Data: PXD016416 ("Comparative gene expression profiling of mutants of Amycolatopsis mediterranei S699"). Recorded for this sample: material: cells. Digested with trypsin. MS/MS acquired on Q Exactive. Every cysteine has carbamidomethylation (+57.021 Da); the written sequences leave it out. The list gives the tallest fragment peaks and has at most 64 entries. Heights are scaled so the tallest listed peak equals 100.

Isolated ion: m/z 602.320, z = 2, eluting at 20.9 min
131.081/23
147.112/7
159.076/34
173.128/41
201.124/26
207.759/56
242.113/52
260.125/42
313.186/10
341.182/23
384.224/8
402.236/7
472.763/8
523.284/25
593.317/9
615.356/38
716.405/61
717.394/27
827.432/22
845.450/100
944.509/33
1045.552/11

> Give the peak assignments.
{"y8+": 845.450, "y7+": 716.405, "b3-H2O+": 242.113, "b3+": 260.125, "int. TV-CO": 173.128, "y6+": 615.356, "b2+": 159.076, "y9+": 944.509, "int. TV": 201.124, "y10++": 523.284, "a2+": 131.081, "b4-H2O+": 341.182, "y8-H2O+": 827.432, "y10+": 1045.552, "parent-H2O++": 593.317, "y9++": 472.763, "y4-H2O+": 384.224, "y4+": 402.236, "y1+": 147.112}

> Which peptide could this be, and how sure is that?
SATVETGRPTGK - firm

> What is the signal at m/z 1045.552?
m/z 1045.552 is labelled y10+, which refers to the last 10 residues (TVETGRPTGK), charge 1+.

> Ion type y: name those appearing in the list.
y1, y4, y6, y7, y8, y9 and y10.

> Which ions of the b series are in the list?
b2 and b3.